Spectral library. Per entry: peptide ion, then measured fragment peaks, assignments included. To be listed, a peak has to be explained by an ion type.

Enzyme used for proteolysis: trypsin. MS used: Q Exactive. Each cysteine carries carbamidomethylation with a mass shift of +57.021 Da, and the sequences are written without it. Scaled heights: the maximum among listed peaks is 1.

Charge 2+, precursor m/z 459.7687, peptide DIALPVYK
70.066 = 0.037 [imm. P]
84.081 = 0.010 [imm. K-NH3]
86.097 = 0.124 [imm. L/I]
88.040 = 0.021 [a1+]
129.102 = 0.022 [y1-H2O+]
136.076 = 0.027 [imm. Y]
147.113 = 0.026 [y1+]
157.134 = 0.020 [internal IA-CO]
169.134 = 0.037 [internal PV-CO]
185.129 = 0.017 [internal IA]
197.129 = 0.061 [internal PV]
201.124 = 1.000 [a2+]
229.119 = 0.189 [b2+]
282.181 = 0.040 [internal ALP]
292.166 = 0.016 [y2-H2O+]
300.156 = 0.074 [b3+]
310.177 = 0.142 [y2+]
360.192 = 0.042 [internal PVY]
381.250 = 0.029 [internal ALPV]
409.245 = 0.013 [y3+]
506.298 = 0.298 [y4+]
619.382 = 0.066 [y5+]
690.420 = 0.317 [y6+]
Est. probability: 99%

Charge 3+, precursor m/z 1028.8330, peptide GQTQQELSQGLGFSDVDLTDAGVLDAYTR
276.167 = 0.159 [y2+]
287.134 = 0.067 [b3+]
397.182 = 0.062 [b4-H2O+]
407.157 = 0.066 [internal GFSD]
417.161 = 0.085 [internal SDVD]
439.229 = 0.168 [y3+]
510.268 = 0.419 [y4+]
543.253 = 0.109 [b5+]
625.294 = 0.465 [y5+]
672.298 = 0.173 [b6+]
738.380 = 0.806 [y6+]
767.369 = 0.104 [b7-H2O+]
768.360 = 0.106 [b7-NH3+]
785.378 = 0.297 [b7+]
837.451 = 0.226 [y7+]
872.415 = 0.135 [b8+]
894.470 = 1.000 [y8+]
965.510 = 0.566 [y9+]
982.452 = 0.083 [b9-H2O+]
1000.469 = 0.127 [b9+]
1057.493 = 0.078 [b10+]
1080.534 = 0.725 [y10+]
1152.560 = 0.094 [b11-H2O+]
1153.559 = 0.113 [b11-NH3+]
1170.580 = 0.153 [b11+]
1181.582 = 0.700 [y11+]
1294.665 = 0.199 [y12+]
1374.658 = 0.064 [b13+]
1409.693 = 0.471 [y13+]
1508.768 = 0.086 [y14+]
1623.788 = 0.077 [y15+]
1710.827 = 0.109 [y16+]
1914.934 = 0.070 [y18+]
Est. probability: 99%

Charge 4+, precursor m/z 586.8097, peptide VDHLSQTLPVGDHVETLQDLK
169.134 = 0.094 [internal PV-CO]
197.129 = 0.042 [internal PV]
260.197 = 0.155 [y2+]
352.162 = 0.098 [b3+]
369.177 = 0.072 [internal PVGD]
375.225 = 0.043 [y3+]
382.190 = 0.116 [b7-H2O++]
391.197 = 0.051 [b7++]
438.732 = 0.034 [b8-H2O++]
465.246 = 0.086 [b4+]
484.257 = 0.133 [y13+++]
506.236 = 0.094 [internal PVGDH]
541.797 = 0.034 [y9++]
552.279 = 0.055 [b5+]
605.305 = 0.057 [internal PVGDHV]
627.820 = 0.142 [y11++]
662.328 = 0.047 [b6-H2O+]
677.354 = 0.102 [y12++]
680.337 = 0.090 [b6+]
716.878 = 0.061 [y13-H2O++]
725.881 = 1.000 [y13++]
763.374 = 0.334 [b7-H2O+]
781.385 = 0.348 [b7+]
846.457 = 0.120 [y7+]
876.459 = 0.045 [b8-H2O+]
894.471 = 0.040 [b8+]
945.528 = 0.082 [y8+]
1082.586 = 0.065 [y9+]
1254.635 = 0.076 [y11+]
Est. probability: 99%

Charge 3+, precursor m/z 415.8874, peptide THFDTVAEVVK
102.055 = 0.043 [imm. E]
110.072 = 0.123 [imm. H]
120.081 = 0.114 [imm. F]
129.102 = 0.161 [y1-H2O+]
130.087 = 0.090 [y1-NH3+]
147.113 = 0.348 [y1+]
173.092 = 0.094 [internal AE-CO]
173.129 = 0.076 [y3++]
201.087 = 0.323 [internal AE]
239.114 = 0.466 [b2+]
246.181 = 0.299 [y2+]
300.155 = 0.351 [internal VAE]
345.250 = 0.206 [y3+]
386.183 = 0.131 [b3+]
474.292 = 0.283 [y4+]
501.210 = 0.308 [b4+]
545.331 = 1.000 [y5+]
584.246 = 0.416 [b5-H2O+]
602.258 = 0.464 [b5+]
644.398 = 0.039 [y6+]
683.314 = 0.047 [b6-H2O+]
701.321 = 0.045 [b6+]
Est. probability: 99%